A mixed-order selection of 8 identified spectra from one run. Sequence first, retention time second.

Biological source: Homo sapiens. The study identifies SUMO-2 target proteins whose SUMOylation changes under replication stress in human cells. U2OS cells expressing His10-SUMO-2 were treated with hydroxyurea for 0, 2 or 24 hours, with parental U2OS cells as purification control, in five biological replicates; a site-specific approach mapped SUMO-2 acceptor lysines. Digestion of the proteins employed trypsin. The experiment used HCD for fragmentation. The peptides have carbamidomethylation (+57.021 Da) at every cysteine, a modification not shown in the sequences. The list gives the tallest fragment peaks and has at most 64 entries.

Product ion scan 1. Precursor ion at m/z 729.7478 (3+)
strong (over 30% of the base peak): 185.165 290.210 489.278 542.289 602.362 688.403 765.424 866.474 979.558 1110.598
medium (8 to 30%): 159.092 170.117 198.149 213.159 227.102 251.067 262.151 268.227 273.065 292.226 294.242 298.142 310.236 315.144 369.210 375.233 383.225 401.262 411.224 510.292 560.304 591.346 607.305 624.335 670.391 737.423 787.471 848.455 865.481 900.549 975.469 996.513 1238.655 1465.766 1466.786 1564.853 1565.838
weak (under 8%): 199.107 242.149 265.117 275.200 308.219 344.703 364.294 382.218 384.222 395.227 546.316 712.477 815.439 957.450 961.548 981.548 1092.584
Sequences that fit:
1) VIPEAIVNLQMLTYLNLSR: 99%
Fragment annotation:
185.165 a2
213.159 b2
262.151 y2
298.142 int(PEA)
375.233 y3
411.224 int(IPEA)
489.278 y4
510.292 b5
602.362 y5
624.335 int(PEAIVN)
765.424 y6
848.455 y7-H2O
866.474 y7
961.548 y8-H2O
979.558 y8
1092.584 y9-H2O
1110.598 y9
1238.655 y10
1564.853 y13
RT: 99.6 min

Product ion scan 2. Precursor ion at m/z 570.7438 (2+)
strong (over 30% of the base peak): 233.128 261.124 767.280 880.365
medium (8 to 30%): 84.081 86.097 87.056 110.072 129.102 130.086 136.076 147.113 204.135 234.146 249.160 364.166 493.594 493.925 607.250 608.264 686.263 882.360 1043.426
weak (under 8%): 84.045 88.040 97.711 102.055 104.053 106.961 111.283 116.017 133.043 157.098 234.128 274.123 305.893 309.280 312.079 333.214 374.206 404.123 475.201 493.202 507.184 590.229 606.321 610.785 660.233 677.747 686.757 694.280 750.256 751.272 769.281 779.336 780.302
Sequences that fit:
1) PYICNECGK: 98%
Fragment annotation:
84.045 immonium E-H2O
84.081 immonium K-NH3
86.097 immonium L/I
87.056 immonium N
102.055 immonium E
129.102 y1-H2O
130.086 y1-NH3
133.043 immonium C(cam)
136.076 immonium Y
147.113 y1
204.135 y2
233.128 a2
261.124 b2
274.123 int(IC)
364.166 y3
374.206 b3
404.123 int(CNE)
475.201 y4-H2O
493.202 y4
590.229 y5-NH3
607.250 y5
750.256 y6-NH3
767.280 y6
880.365 y7
1043.426 y8
RT: 24.4 min

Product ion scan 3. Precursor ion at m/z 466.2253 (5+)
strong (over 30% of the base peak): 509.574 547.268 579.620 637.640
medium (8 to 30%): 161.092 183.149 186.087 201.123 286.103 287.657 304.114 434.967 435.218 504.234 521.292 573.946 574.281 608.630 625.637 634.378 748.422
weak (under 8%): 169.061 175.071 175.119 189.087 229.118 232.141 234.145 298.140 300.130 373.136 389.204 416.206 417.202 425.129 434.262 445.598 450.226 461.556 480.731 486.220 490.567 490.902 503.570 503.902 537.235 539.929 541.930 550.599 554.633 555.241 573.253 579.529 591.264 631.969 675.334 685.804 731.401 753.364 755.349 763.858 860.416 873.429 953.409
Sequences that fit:
1) TSDISSPIGSHREEQEGREGR: 99%
Fragment annotation:
161.092 a2
175.071 int(SS)
175.119 y1
189.087 b2
201.123 int(IS)
229.118 int(DI)
232.141 y2
286.103 b3-H2O
287.657 y5²⁺
304.114 b3
389.204 a4
416.206 y7²⁺
417.202 b4
461.556 y11³⁺
480.731 y8²⁺
486.220 b5-H2O
490.567 y12³⁺
504.234 b5
509.574 y13³⁺
547.268 y14³⁺
573.253 b6-H2O
579.620 y15³⁺
591.264 b6
608.630 y16³⁺
637.640 y17³⁺
675.334 y18³⁺
755.349 y13-NH3²⁺
763.858 y13²⁺
860.416 y15-NH3²⁺
RT: 25.2 min

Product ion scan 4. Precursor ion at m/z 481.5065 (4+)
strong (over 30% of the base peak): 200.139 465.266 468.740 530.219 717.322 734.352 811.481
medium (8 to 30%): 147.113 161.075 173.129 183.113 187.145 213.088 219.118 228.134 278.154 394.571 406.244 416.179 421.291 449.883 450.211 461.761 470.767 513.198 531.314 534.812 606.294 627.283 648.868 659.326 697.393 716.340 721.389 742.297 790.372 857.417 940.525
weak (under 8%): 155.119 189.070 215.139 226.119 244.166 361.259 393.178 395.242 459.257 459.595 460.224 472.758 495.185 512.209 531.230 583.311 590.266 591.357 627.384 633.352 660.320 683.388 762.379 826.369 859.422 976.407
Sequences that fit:
1) NGDKDPDLKEPSNRLPK: 99%
Fragment annotation:
147.113 y1
244.166 y2
394.571 y10³⁺
406.244 y7²⁺
416.179 int(GDKD)
461.761 y8-H2O²⁺
465.266 y12³⁺
470.767 y8²⁺
512.209 b5-H2O
513.198 b5-NH3
530.219 b5
534.812 y9²⁺
583.311 int(PDLKE)
591.357 y10²⁺
627.283 b6
627.384 y5
648.868 y11²⁺
697.393 y12²⁺
742.297 b7
811.481 y7
940.525 y8
RT: 27.9 min

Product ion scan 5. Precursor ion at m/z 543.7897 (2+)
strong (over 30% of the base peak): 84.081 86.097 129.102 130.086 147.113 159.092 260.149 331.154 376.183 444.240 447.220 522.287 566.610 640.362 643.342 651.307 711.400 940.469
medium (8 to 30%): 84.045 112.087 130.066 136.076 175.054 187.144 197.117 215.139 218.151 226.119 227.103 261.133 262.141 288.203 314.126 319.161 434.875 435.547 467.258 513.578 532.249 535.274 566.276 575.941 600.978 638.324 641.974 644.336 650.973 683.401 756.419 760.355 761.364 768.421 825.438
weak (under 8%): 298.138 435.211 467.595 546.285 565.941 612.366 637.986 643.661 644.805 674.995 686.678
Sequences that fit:
1) [+43.0058]-MRIPVAGGDK: 99%
Fragment annotation:
84.081 immonium K-NH3
86.097 immonium L/I
112.087 immonium R-NH3
129.102 y1-H2O
130.086 y1-NH3
147.113 y1
175.054 b1
262.141 y2
314.126 b2-NH3
319.161 y3
331.154 b2
376.183 y4
444.240 b3
447.220 y5
535.274 precursor-NH3²⁺
546.285 y6
612.366 a5
640.362 b5
643.342 y7
683.401 a6
711.400 b6
756.419 y8
768.421 b7
825.438 b8
940.469 b9
RT: 44.2 min

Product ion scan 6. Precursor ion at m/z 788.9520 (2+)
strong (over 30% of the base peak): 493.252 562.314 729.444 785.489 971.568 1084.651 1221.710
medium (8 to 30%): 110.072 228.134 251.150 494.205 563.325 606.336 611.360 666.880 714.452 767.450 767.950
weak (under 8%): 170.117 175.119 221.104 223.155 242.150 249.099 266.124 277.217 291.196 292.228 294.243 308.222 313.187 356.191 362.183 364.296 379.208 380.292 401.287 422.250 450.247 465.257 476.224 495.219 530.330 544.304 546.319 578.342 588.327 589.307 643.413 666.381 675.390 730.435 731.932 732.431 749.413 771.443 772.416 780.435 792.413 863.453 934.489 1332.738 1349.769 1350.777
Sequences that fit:
1) [+43.0058]-AIQHLWAAIEIIR: 99%
Fragment annotation:
110.072 immonium H
175.119 y1
223.155 int(HL-CO)
228.134 b2
242.150 int(IQ)
251.150 int(HL)
266.124 int(QH)
356.191 b3
379.208 int(IQH)
401.287 y3
465.257 a4
476.224 b4-NH3
493.252 b4
530.330 y4
578.342 a5
588.327 b5-H2O
589.307 b5-NH3
606.336 b5
611.360 y10²⁺
643.413 y5
666.381 y11-H2O²⁺
666.880 y11-NH3²⁺
675.390 y11²⁺
714.452 y6
731.932 y12²⁺
732.431 y12²⁺ isotope
780.435 precursor-NH3²⁺
785.489 y7
792.413 b6
863.453 b7
934.489 b8
971.568 y8
1084.651 y9
1221.710 y10
1332.738 y11-NH3
1349.769 y11
1350.777 y11 isotope
RT: 102.0 min

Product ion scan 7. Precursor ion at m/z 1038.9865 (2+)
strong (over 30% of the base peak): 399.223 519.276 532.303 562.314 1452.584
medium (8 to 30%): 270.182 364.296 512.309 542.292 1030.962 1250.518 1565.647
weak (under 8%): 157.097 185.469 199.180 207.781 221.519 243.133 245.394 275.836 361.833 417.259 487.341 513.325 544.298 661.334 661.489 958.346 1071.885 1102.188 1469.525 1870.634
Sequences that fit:
1) [+43.0058]-LIEIISDCNWEEDRNK: 99%
Fragment annotation:
157.097 b1
270.182 b2
399.223 b3
417.259 y3
512.309 b4
661.334 y5
1250.518 y9
1452.584 y11
1565.647 y12
RT: 84.8 min

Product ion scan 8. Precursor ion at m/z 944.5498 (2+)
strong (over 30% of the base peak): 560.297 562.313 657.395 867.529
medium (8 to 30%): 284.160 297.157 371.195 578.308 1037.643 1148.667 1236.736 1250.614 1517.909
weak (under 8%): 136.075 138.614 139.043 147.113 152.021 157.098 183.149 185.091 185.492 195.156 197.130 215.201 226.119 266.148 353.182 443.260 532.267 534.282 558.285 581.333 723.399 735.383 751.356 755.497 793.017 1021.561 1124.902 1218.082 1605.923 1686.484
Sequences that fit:
1) SPVSPLAAQGIPLPAQLTK: 99%
Fragment annotation:
147.113 y1
157.098 a2
185.091 b2
197.130 int(PV)
266.148 b3-H2O
284.160 b3
297.157 int(PAQ)
353.182 b4-H2O
371.195 b4
581.333 b6
657.395 y6
723.399 b8
867.529 y8
1021.561 b11
1037.643 y10
1148.667 y11-NH3
1236.736 y12
1517.909 y15
RT: 69.7 min